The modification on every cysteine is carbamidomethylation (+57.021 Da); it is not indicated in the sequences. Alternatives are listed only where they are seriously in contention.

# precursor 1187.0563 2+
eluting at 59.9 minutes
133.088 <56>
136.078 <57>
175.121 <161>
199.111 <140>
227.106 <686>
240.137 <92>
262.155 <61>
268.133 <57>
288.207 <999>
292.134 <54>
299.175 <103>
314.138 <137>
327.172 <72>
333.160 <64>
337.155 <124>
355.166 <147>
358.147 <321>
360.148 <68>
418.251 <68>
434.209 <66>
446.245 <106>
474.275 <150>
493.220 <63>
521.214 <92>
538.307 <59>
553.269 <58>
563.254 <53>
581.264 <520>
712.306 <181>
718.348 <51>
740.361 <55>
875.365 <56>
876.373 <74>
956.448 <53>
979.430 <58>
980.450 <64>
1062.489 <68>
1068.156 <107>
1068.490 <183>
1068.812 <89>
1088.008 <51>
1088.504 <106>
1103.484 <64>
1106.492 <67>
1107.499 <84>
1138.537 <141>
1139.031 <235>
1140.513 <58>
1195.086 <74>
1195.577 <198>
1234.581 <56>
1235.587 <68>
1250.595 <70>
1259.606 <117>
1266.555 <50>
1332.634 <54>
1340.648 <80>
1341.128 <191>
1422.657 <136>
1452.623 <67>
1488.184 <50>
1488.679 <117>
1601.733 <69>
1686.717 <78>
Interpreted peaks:
m/z 175.12: y1 +R
m/z 262.16: y2 +S
m/z 538.31: y4 +YI
m/z 740.36: y6 +SD
m/z 956.45: y8 +SE
m/z 1103.48: y9 +M[Oxidation]
m/z 1266.56: y10 +Y
m/z 1452.62: y12 +DA
m/z 1686.72: y14 +SF
m/z 299.18: b3 +IAN
m/z 446.25: b4 +F
m/z 418.25: a4
m/z 136.08: imm(Y)
Ranked matches:
#1 IANFLQSFDAYM[Oxidation]SESDYISR - probable, 90%
PTMs: oxidation on M12
Chemical formula: C105H153N25O36S
Theoretical neutral mass: 2372.0631 Da
Error: +14.7 ppm
Intensity explained: 12%
Backbone bonds with an ion: 11 of 19
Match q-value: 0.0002
Neutral mass: 2372.098 Da

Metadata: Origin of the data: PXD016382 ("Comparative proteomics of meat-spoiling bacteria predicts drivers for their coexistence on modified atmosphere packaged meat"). Sample conditions: material: bacterial cells; medium: meat simulation medium; time: exponential growth phase. Digestion of the proteins employed trypsin. MS instrument: Q Exactive HF-X | fragmentation: HCD.